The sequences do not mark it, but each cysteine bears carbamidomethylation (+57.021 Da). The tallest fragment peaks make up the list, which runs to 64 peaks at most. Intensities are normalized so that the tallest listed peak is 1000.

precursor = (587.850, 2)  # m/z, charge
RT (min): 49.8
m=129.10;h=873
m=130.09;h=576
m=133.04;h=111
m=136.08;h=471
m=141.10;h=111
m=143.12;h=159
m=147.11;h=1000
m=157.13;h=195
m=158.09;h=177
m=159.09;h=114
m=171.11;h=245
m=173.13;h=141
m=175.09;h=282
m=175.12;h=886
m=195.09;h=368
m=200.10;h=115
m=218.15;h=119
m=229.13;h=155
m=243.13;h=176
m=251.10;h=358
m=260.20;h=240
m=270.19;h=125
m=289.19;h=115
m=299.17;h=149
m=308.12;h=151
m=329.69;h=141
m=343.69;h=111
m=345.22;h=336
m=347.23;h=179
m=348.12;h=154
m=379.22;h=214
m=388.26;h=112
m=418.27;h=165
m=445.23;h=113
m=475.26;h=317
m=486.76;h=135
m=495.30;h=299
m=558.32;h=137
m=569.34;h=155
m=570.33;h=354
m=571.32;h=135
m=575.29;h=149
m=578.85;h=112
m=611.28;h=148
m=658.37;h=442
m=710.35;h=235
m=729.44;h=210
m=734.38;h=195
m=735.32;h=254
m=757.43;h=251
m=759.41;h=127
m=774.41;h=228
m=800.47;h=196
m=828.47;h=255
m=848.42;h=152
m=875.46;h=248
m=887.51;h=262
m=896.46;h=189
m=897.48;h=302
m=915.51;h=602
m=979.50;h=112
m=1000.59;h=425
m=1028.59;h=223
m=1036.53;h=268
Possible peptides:
1. RIPQYVASLK (confidence 0.99)
Calculated mass: 1173.6870 Da
Explained intensity: 45%
Backbone bonds with an ion: 7 of 9
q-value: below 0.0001
Source protein: Glyoxylate reductase (gyaR, Q1LHC6)
Protein's organism: Cupriavidus metallidurans
Neutral mass: 1173.685 Da
Ion assignments: y1 (147.11) | y2 (260.20) | y3 (347.23) | y4 (418.27) | b2 (270.19) | b4 (495.30) | b5 (658.37) | b5++ (329.69) | b6 (757.43) | b6++ (379.22) | b7 (828.47) | b8 (915.51) | b9 (1028.59) | y1-H2O (129.10) | y1-NH3 (130.09) | y8-H2O (887.51) | a6 (729.44) | a7 (800.47) | a9 (1000.59) | precursor-H2O++ (578.85) | imm Y (136.08)

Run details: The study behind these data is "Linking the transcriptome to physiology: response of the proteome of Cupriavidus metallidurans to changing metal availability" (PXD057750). In terms of species, the sample is from Cupriavidus metallidurans CH34. Experimental condition: medium: Tris-buffered mineral salt medium with sodium gluconate. The proteins had been digested by trypsin. Run on Orbitrap Exploris 480, fragmented with HCD.